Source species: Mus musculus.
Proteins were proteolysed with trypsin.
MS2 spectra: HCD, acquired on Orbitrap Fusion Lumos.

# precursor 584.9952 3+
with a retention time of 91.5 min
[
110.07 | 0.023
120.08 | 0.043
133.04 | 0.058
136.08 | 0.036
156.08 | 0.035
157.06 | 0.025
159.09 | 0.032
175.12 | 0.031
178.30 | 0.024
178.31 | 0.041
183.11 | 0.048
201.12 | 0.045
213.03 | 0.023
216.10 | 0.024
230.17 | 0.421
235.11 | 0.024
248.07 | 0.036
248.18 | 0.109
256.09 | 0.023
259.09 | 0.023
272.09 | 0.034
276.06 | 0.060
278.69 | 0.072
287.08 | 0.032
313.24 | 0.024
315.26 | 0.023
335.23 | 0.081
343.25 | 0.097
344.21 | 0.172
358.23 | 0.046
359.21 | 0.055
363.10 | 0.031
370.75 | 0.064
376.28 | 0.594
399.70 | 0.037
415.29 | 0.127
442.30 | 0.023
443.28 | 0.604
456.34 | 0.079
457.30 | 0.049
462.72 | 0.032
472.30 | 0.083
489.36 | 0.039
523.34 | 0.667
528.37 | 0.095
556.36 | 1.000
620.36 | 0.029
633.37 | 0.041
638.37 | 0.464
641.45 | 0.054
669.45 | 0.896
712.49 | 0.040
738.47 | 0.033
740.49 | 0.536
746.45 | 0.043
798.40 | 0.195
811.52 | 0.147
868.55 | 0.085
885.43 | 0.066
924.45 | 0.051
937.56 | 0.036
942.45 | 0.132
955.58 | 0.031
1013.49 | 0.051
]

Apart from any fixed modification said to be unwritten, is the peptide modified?
Yes, a TMT 6/10/11-plex tag on the N-terminus, carbamidomethylation on C9 and a TMT 6/10/11-plex tag on K12.

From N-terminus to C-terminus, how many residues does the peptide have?
A total of 12 residues.

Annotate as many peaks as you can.
120.08 imm(F), 133.04 imm(C(cam)), 216.10 int(AGS), 230.17 cleaved tag, 248.07 int(SC[Carbamidomethyl]), 276.06 int(C[Carbamidomethyl]D), 344.21 b1+, 363.10 int(SC[Carbamidomethyl]D), 376.28 y1+, 399.70 y4++, 415.29 a2+, 443.28 b2+, 462.72 y6-H2O++, 523.34 y2+, 528.37 a3+, 556.36 b3+, 620.36 y3-H2O+, 638.37 y3+, 641.45 a4+, 669.45 b4+, 712.49 a5+, 740.49 b5+, 798.40 y4+, 811.52 b6+, 868.55 b7+, 885.43 y5+, 924.45 y6-H2O+, 937.56 b8-H2O+, 942.45 y6+, 955.58 b8+, 1013.49 y7+

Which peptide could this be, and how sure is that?
[TMT6plex]-NVLLAAGSC[Carbamidomethyl]DFK[TMT6plex]
Probability: 0.99
Runners-up: nothing close

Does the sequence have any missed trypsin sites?
No missed cleavages.